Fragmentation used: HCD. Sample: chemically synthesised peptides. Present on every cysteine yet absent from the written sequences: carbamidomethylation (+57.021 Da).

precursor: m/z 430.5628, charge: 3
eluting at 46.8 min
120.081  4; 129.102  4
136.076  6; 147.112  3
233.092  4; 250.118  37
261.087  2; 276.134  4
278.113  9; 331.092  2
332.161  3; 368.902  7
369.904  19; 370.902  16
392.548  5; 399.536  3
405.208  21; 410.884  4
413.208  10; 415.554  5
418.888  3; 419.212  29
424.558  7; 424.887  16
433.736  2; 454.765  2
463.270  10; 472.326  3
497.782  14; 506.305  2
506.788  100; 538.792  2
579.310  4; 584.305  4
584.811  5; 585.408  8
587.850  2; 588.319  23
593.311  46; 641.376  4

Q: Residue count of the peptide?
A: 10 residues.

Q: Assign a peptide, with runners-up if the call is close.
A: NYSQRPLFHK, confident

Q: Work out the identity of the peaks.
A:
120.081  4 Imm-F; 129.102  4 y_1-H2O
136.076  6 Imm-Y; 147.112  3 y_1
233.092  4 none; 250.118  37 a_2
261.087  2 b_2-NH3; 276.134  4 none
278.113  9 b_2; 331.092  2 none
332.161  3 none; 368.902  7 none
369.904  19 none; 370.902  16 none
392.548  5 y_9³⁺; 399.536  3 none
405.208  21 none; 410.884  4 none
413.208  10 none; 415.554  5 none
418.888  3 none; 419.212  29 none
424.558  7 p-H2O³⁺; 424.887  16 p-NH3³⁺
433.736  2 none; 454.765  2 none
463.270  10 y_7²⁺; 472.326  3 none
497.782  14 y_8-H2O²⁺; 506.305  2 none
506.788  100 y_8²⁺; 538.792  2 none
579.310  4 y_9-H2O²⁺; 584.305  4 none
584.811  5 none; 585.408  8 none
587.850  2 none; 588.319  23 y_9²⁺
593.311  46 none; 641.376  4 y_5